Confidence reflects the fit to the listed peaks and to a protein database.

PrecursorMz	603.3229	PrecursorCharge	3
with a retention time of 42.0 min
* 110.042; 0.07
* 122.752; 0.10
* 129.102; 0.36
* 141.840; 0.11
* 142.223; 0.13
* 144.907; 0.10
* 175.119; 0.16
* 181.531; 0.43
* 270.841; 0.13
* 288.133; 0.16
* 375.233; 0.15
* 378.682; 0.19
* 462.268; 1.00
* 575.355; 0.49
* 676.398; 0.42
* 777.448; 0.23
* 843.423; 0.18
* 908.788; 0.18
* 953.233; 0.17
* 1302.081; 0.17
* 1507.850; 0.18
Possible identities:
  IKTWQADTSTTLSSIR: fairly confident, 90%
Elemental formula: C78H130N22O27; Precursor mass error: -0.4 ppm; Share of listed intensity explained: 55%; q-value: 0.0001; Precursor neutral mass: 1806.947 Da; Order not shown by the fragments: I1-D7, T8-S9, S14-I15
Peaks accounted for: 175.119: y1 | 288.133: TW internal | 375.233: y3 | 462.268: y4 | 575.355: y5 | 676.398: y6 | 777.448: y7 | 843.423: b7

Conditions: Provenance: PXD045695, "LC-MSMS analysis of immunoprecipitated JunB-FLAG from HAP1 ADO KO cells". Species: Homo sapiens. The sample: strain: HAP1; material: cells; genotype: ADO knockout, transfected with JUNB-FLAG plasmid; health: chronic myelogenous leukemia derived cell line; treatment: non-targeting control siRNA; dose: 25 nM siRNA; medium: IMDM; extract: JUNB-FLAG immunoprecipitation (Flag-Trap), Arg-C digest. Instrument used: Orbitrap Eclipse. Fragmentation used: HCD.